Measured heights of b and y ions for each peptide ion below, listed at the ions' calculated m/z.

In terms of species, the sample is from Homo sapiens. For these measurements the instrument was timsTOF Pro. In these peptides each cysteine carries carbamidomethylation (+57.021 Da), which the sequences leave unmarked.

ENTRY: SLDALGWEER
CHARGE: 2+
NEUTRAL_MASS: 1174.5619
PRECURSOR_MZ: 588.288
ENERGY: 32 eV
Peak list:
387.19  84 <b4>
676.30  100 <y5>
789.39  62 <y6>
860.43  21 <y7>
975.45  67 <y8>
//

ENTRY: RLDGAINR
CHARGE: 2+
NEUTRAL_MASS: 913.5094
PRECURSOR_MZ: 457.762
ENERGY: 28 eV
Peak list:
385.22  69 <b3>
402.25  89 <y3>
513.28  100 <b5>
530.30  31 <y5>
626.36  23 <b6>
645.33  74 <y6>
740.40  64 <b7>
758.42  86 <y7>
//

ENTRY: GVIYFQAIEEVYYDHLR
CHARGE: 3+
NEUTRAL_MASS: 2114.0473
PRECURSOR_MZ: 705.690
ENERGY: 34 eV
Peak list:
288.20  85 <y2>
483.25  75 <y7^2+>
540.29  59 <y4>
612.29  72 <y9^2+>
668.83  53 <y10^2+>
703.35  64 <y5>
704.35  94 <y11^2+>
779.41  56 <b7>
841.91  100 <y13^2+>
866.42  48 <y6>
923.44  48 <y14^2+>
965.48  39 <y7>
1094.53  45 <y8>
1223.57  37 <y9>
1336.65  31 <y10>
//

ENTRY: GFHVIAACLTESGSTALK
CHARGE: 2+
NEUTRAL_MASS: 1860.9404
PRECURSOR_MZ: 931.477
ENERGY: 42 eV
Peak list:
441.22  69 <b4>
554.31  59 <b5>
576.34  100 <y6>
625.35  51 <b6>
696.38  40 <b7>
1166.57  51 <y11>
1237.61  39 <y12>
1308.65  37 <y13>
1421.73  36 <y14>
//

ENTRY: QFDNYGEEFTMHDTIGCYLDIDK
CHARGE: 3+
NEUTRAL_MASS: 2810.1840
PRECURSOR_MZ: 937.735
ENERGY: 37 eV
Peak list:
276.13  83 <b2>
603.33  45 <y5>
668.27  60 <b5>
725.34  75 <y12^2+>
766.40  60 <y6>
790.86  59 <y13^2+>
807.81  39 <b13^2+>
854.33  7 <b7>
926.43  45 <y7>
979.44  27 <y16^2+>
983.45  63 <y8>
1043.96  100 <y17^2+>
1072.47  71 <y18^2+>
1096.53  50 <y9>
1154.00  42 <y19^2+>
1197.58  24 <y10>
1211.02  48 <y20^2+>
1218.99  98 <b20^2+>
1268.54  49 <y21^2+>
//

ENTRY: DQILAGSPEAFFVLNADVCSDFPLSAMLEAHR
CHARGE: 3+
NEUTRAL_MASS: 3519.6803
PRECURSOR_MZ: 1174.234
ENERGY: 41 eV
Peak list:
357.18  73 <b3>
470.26  84 <b4>
541.30  70 <b5>
598.32  51 <b6>
685.35  38 <b7>
914.45  40 <y8>
1073.51  100 <y19^2+>
1418.68  75 <y25^2+>
1490.70  37 <y27^2+>
1526.22  18 <y28^2+>
//

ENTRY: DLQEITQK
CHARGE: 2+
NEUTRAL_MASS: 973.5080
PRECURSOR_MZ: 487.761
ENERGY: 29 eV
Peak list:
275.17  78 <y2>
376.22  100 <y3>
486.22  89 <b4>
489.30  84 <y4>
618.35  90 <y5>
746.40  71 <y6>
859.49  77 <y7>
//

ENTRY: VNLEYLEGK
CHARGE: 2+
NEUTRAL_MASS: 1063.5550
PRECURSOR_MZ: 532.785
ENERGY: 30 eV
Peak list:
327.20  59 <b3>
333.18  99 <y3>
446.26  100 <y4>
609.32  93 <y5>
619.31  47 <b5>
738.37  81 <y6>
851.45  84 <y7>
965.49  65 <y8>
//

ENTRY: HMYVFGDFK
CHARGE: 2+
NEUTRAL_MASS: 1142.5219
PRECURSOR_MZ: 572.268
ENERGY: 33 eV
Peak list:
269.11  19 <b2>
294.18  55 <y2>
409.21  51 <y3>
432.17  32 <b3>
466.23  22 <y4>
531.24  37 <b4>
613.30  49 <y5>
678.31  22 <b5>
712.37  13 <y6>
735.33  17 <b6>
850.36  41 <b7>
875.43  100 <y7>
997.42  14 <b8>
1006.47  14 <y8>
//

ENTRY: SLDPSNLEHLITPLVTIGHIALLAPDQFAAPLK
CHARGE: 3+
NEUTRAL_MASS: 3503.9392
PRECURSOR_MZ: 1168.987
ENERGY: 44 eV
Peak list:
856.40  93 <b8>
986.53  66 <y9>
1057.57  90 <y10>
1170.65  100 <y11>
1366.26  50 <b26^2+>
//

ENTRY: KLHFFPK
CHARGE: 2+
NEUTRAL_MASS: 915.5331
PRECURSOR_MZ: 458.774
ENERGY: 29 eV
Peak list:
242.19  61 <b2>
379.25  53 <b3>
391.23  39 <y3>
526.31  36 <b4>
538.30  45 <y4>
673.38  46 <b5>
675.36  46 <y5>
770.43  19 <b6>
788.45  100 <y6>
//